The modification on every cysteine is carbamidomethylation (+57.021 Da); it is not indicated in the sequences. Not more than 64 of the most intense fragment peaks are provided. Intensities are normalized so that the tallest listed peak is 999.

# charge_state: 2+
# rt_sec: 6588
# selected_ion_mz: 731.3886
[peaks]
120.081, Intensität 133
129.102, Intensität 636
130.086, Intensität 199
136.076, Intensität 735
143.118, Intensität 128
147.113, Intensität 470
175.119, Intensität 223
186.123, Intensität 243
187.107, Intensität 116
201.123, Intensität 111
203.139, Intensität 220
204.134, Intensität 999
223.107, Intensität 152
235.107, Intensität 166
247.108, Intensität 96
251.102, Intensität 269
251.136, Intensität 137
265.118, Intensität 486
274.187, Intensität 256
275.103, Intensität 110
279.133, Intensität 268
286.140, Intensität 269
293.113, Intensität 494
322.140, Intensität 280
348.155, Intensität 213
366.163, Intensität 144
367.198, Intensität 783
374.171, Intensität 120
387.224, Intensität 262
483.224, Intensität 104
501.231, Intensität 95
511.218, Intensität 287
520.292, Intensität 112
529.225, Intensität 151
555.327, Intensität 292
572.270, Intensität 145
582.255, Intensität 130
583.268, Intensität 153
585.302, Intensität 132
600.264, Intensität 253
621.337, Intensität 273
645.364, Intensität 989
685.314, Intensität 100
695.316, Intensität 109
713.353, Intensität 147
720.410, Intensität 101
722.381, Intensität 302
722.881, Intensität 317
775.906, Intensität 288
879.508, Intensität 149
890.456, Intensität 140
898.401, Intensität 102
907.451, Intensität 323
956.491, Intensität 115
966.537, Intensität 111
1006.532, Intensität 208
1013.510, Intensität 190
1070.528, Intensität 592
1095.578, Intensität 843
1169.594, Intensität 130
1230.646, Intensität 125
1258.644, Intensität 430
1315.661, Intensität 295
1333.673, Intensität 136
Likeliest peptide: GDLLRPLNSEYGK, 99%
Modified residues: none; Calculated mass: 1460.7623 Da; Precursor error: +0.2 ppm; Share of listed intensity explained: 58%; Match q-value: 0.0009; Peptide ends: one end was not made by the enzyme; Stretches of unproven order: G1-D2, L4-R5, P6-N8
Explained peaks:
147.113 → y1
204.134 → y2
367.198 → y3
583.268 → y5
907.451 → y8
645.364 → y11^2
286.140 → b3
555.327 → b5
879.508 → b8
966.537 → b9
1095.578 → b10
1258.644 → b11
1315.661 → b12
129.102 → y1-H2O
130.086 → y1-NH3
186.123 → y2-H2O
187.107 → y2-NH3
1230.646 → a11
722.381 → p-H2O^2
722.881 → p-NH3^2
265.118 → internal EY-CO
275.103 → internal EY-H2O
293.113 → internal EY
136.076 → immonium Y

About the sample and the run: The sample: organism: Synechococcus; treatment: cyanophage infection. The enzyme used for digestion was trypsin. MS2 spectra: HCD, acquired on Q Exactive.